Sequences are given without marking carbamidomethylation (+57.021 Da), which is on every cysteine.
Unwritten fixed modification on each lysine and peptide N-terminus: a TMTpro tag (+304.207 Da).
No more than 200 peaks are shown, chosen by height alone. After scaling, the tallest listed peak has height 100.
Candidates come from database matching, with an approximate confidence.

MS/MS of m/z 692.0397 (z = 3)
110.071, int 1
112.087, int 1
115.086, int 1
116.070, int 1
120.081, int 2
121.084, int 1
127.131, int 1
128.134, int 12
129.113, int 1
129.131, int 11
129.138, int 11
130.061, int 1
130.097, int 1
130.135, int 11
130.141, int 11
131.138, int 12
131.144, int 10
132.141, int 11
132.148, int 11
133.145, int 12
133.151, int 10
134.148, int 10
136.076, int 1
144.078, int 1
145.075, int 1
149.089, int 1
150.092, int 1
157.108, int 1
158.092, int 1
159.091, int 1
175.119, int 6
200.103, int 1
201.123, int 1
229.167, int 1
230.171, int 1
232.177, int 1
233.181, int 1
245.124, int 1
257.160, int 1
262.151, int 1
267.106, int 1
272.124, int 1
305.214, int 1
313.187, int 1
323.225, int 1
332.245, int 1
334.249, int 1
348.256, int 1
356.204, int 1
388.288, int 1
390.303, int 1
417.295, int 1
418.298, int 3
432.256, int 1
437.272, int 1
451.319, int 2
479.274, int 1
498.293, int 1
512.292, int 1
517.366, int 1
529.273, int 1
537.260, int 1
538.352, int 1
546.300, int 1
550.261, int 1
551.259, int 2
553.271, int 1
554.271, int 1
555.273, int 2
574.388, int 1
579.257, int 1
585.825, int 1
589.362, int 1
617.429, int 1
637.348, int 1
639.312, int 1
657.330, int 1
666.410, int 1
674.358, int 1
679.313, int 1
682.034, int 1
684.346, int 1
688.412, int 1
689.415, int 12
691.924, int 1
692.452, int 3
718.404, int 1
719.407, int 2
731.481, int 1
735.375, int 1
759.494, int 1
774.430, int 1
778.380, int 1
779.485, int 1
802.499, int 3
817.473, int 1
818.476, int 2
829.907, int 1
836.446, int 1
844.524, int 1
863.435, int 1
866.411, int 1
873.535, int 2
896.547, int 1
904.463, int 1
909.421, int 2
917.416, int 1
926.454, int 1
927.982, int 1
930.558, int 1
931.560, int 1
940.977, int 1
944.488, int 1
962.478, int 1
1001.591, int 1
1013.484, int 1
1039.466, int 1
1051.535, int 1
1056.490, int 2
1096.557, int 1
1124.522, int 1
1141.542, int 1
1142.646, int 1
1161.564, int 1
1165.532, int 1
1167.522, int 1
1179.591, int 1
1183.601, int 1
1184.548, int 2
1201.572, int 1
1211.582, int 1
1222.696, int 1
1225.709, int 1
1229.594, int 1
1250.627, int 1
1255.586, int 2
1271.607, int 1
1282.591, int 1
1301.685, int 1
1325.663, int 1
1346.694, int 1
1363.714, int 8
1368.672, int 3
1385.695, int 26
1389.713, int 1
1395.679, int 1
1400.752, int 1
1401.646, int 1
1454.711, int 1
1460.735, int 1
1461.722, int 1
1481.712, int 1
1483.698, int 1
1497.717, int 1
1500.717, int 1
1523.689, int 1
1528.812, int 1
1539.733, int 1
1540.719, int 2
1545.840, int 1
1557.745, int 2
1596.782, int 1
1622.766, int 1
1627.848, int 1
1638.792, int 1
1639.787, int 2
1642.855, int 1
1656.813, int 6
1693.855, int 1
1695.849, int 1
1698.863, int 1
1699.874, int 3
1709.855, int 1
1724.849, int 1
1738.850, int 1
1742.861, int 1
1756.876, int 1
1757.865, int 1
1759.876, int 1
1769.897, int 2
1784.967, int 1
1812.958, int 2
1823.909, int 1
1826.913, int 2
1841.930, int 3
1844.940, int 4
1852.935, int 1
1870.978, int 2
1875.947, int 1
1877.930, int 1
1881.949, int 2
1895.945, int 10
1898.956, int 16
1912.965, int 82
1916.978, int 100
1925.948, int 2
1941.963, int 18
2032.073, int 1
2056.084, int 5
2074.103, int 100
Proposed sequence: unidentified

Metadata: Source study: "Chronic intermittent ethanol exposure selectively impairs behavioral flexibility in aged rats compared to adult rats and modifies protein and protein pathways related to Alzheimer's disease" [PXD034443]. Sample: Rattus norvegicus. Experimental condition: material: hippocampus; time: aged (70 weeks old at start); tmt mix: ethanol gavage and water gavage rats; fraction: 20. Digestion enzyme: trypsin. MS used: Q Exactive HF.